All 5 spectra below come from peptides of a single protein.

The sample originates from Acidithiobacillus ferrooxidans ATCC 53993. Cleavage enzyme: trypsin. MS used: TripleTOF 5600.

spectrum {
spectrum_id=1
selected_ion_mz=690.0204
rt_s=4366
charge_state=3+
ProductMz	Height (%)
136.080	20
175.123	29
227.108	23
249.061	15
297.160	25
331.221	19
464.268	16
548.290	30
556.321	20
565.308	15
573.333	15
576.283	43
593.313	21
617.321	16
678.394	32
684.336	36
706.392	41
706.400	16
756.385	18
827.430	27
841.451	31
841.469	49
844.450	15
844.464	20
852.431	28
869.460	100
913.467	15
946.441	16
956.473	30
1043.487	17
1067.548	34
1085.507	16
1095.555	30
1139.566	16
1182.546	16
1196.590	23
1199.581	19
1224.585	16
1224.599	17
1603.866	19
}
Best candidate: [iTRAQ4plex]-YRELYPEEAAELERR, almost certain, 99%
Fragment assignments:
297.16 b3^2+
331.22 y2
464.27 b2
548.29 b7^2+
556.32 y4-NH3
576.28 b3-NH3
593.31 b3
684.34 precursor-NH3^3+
706.40 b4
756.39 y6-NH3
827.43 y7-NH3
841.47 a5
844.46 y7
852.43 b5-NH3
869.46 b5
956.47 y8-NH3
1085.51 y9-NH3
1095.56 b7
1199.58 y10
1224.60 b8

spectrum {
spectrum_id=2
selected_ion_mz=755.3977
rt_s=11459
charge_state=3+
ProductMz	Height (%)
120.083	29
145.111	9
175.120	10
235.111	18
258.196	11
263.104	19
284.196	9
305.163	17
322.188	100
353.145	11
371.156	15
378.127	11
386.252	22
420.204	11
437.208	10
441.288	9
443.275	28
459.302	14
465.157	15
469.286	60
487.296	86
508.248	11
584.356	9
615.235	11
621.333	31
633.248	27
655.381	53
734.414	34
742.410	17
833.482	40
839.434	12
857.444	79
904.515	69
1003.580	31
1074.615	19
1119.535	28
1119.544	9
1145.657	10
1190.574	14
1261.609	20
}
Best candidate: [iTRAQ4plex]-LAGTPASDFDAAVAVLIADFR, almost certain, 99%
Fragment assignments:
120.08 Imm-F
175.12 y1
258.20 b1
284.20 AVL internal
305.16 y2-NH3
322.19 y2
371.16 PASD internal
378.13 DFD internal
386.25 b3
437.21 y3
459.30 a4
465.16 SDFD internal
469.29 b4-H2O
487.30 b4
508.25 y4
584.36 b5
621.33 y5
633.25 PASDFD internal
655.38 b6
734.41 y6
742.41 b7
833.48 y7
839.43 b8-H2O
857.44 b8
904.52 y8
1003.58 y9
1074.62 y10
1119.54 b10
1145.66 y11
1190.57 b11
1261.61 b12

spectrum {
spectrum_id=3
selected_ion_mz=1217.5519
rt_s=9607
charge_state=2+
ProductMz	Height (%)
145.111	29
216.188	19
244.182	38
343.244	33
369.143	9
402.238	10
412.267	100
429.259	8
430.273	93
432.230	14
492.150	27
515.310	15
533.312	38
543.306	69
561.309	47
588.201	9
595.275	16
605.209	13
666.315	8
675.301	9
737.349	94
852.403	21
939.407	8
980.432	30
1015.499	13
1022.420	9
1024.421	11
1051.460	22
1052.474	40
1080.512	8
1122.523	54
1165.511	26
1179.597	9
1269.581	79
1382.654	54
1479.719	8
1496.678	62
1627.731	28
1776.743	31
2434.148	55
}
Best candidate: [iTRAQ4plex]-VVSMPC[Methylthio]MNIFAAQDAAYQER, almost certain, 99%
Fragment assignments:
244.18 b1
343.24 b2
412.27 b3-H2O
430.27 b3
543.31 b4-H2O
561.31 b4
595.28 y4
666.32 y5
737.35 y6
980.43 y8
1051.46 y9
1122.52 y10
1165.51 b9
1269.58 y11
1382.65 y12
1496.68 y13
1627.73 y14
1776.74 y15

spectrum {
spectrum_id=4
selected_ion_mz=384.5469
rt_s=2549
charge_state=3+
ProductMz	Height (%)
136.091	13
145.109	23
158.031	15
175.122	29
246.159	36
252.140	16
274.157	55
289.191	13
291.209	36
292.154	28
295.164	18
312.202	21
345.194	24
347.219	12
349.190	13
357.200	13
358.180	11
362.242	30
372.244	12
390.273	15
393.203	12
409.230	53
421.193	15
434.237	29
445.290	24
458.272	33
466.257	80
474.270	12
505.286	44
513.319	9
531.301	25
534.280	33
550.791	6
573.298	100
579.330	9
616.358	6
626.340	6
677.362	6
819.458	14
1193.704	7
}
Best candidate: [iTRAQ4plex]-EAIDIGPHR, almost certain, 99%
Fragment assignments:
145.11 tag ion
175.12 y1
246.16 a1
274.16 b1
345.19 b2
409.23 y3
458.27 b3
466.26 y4
573.30 b4
579.33 y5

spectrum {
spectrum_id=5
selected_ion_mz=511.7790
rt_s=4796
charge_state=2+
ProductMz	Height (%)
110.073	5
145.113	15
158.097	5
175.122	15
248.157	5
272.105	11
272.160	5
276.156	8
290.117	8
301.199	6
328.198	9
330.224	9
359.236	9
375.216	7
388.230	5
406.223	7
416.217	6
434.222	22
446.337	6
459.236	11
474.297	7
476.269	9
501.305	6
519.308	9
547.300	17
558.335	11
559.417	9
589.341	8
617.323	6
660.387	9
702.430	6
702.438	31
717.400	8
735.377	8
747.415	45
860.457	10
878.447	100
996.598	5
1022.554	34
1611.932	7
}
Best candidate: [iTRAQ4plex]-MSALMGIR, almost certain, 99%
Fragment assignments:
175.12 y1
248.16 a1
272.16 SAL internal
328.20 y3-NH3
406.22 a3
416.22 b3-H2O
434.22 b3
459.24 y4-NH3
476.27 y4
519.31 a4
547.30 b4
589.34 y5
660.39 y6
735.38 b6
747.42 y7

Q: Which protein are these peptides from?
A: Transketolase (tkt-2, B7JBD0).

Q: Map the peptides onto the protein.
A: YRELYPEEAAELERR (313-327), LAGTPASDFDAAVAVLIADFR (328-348), EAIDIGPHR (391-399), MSALMGIR (447-454), VVSMPCMNIFAAQDAAYQER (581-600).

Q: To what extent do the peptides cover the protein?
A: Coverage 11% (73/663 residues).